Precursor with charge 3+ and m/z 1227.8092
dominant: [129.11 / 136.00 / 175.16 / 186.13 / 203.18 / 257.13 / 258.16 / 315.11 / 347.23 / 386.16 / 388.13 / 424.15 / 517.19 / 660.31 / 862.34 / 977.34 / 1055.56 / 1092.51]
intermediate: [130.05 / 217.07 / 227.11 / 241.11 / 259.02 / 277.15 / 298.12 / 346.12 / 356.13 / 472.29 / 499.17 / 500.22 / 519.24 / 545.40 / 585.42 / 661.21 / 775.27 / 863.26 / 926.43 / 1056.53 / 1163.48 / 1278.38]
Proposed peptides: unassigned

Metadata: Organism(s): Mus musculus. Instrument used: Orbitrap Fusion Lumos. Fragment tolerance: 0.5 m/z.